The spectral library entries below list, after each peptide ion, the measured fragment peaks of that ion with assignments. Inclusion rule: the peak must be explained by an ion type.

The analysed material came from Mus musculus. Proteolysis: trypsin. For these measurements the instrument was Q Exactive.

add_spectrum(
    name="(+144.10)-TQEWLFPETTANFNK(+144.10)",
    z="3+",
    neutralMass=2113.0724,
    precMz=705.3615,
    mass=np.array([1165.5990, 949.4880, 939.5020, 921.4930, 838.4570, 802.4230, 737.4090, 689.3380, 666.3700, 661.3440, 649.3450, 552.3270, 503.2590, 405.2580, 388.2310, 374.2160, 291.2150, 274.1870, 246.1570, 159.0920, 145.1080, 120.0810, 102.0550, 101.0710]),
    rel=np.array([6, 8, 9, 6, 8, 30, 11, 34, 9, 13, 5, 15, 34, 15, 5, 6, 100, 12, 9, 36, 54, 71, 10, 8]),
    ann=["y9", "b6", "y7", "y7-H2O", "y6", "b5", "y5", "b4", "y4", "a4", "y4-NH3", "y3", "b3", "y2", "y2-NH3", "b2", "y1", "y1-NH3", "b1", "immonium W", "cleaved tag", "immonium F", "immonium E", "immonium Q"]
)
Estimated confidence: secure

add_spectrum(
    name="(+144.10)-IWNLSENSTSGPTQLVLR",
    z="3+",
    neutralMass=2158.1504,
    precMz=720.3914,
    mass=np.array([1272.6910, 1158.6479, 1071.6219, 1070.5380, 1001.5190, 970.5680, 952.5580, 887.4760, 883.5370, 869.4640, 866.5150, 826.5150, 808.5050, 758.4330, 740.4220, 729.4620, 671.4010, 643.4060, 628.4140, 611.3870, 558.3160, 530.3210, 500.3560, 444.2730, 440.2500, 414.2130, 413.7610, 387.2710, 384.1870, 331.1250, 327.1660, 313.1140, 309.1560, 301.1290, 288.2030, 271.1760, 258.1930, 256.1290, 244.0930, 238.1180, 230.1980, 228.1340, 226.0820, 217.0820, 202.0820, 199.1080, 199.0710, 189.0870, 184.0720, 181.0970, 175.1190, 171.1130, 171.0770, 161.0920, 159.0920, 158.0920, 155.0810, 145.1090, 127.0870, 102.0550]),
    rel=np.array([4, 9, 26, 5, 14, 100, 8, 23, 82, 19, 5, 71, 5, 21, 38, 29, 70, 21, 29, 7, 100, 10, 30, 14, 6, 4, 12, 21, 6, 6, 12, 6, 6, 6, 21, 8, 27, 4, 5, 5, 7, 4, 9, 11, 8, 5, 8, 7, 7, 5, 48, 8, 15, 4, 11, 7, 4, 25, 5, 8]),
    ann=["y12", "y11", "y10", "b8-H2O", "b7", "y9", "y9-H2O", "b6", "y8", "b6-H2O", "y8-NH3", "y7", "y7-H2O", "b5", "b5-H2O", "y6", "b4", "a4", "y5", "y5-NH3", "b3", "a3", "y4", "b2", "int. PTQL", "int. WNL", "y7 2+", "y3", "int. GPTQ", "int. SEN", "int. PTQ", "int. SEN-H2O", "int. PTQ-H2O", "int. WN", "y2", "y2-NH3", "b1", "int. GPT", "int. EN", "int. GPT-H2O", "a1", "int. NL", "int. EN-H2O", "int. SE", "int. NS", "int. PT", "int. SE-H2O", "int. ST", "int. NS-H2O", "int. PT-H2O", "y1", "int. PT-CO", "int. ST-H2O", "int. ST-CO", "immonium W", "y1-NH3", "int. GP", "cleaved tag", "int. GP-CO", "immonium E"]
)
Estimated confidence: secure

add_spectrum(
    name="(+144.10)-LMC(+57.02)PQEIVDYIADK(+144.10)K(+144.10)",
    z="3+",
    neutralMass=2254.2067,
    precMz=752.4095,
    mass=np.array([1239.7200, 1230.6030, 1202.5970, 1140.6520, 1115.5670, 1025.6250, 1016.5050, 903.4190, 875.4220, 862.5590, 774.3770, 749.4770, 682.3390, 678.4410, 563.4120, 549.2650, 521.2700, 515.1920, 513.3160, 468.2450, 431.7830, 389.2340, 386.1500, 375.2410, 355.1610, 291.2150, 282.2100, 258.1930, 230.1980, 145.1090, 136.0760, 133.0430, 101.0710]),
    rel=np.array([21, 13, 11, 28, 10, 27, 13, 54, 9, 25, 26, 60, 7, 23, 100, 83, 24, 11, 25, 15, 10, 18, 8, 12, 41, 50, 46, 24, 11, 51, 41, 8, 17]),
    ann=["y8", "b9", "a9", "y7", "b8", "y6", "b7", "b6", "a6", "y5", "b5", "y4", "int. PQEIVD", "y3", "y2", "b3", "a3", "int. C(+57.02)PQE", "y6 2+", "int. PQEI", "y5 2+", "b2", "int. C(+57.02)PQ", "y4 2+", "int. PQE", "y1", "y2 2+", "b1", "a1", "cleaved tag", "immonium Y", "immonium C(cam)", "immonium Q"]
)
Estimated confidence: secure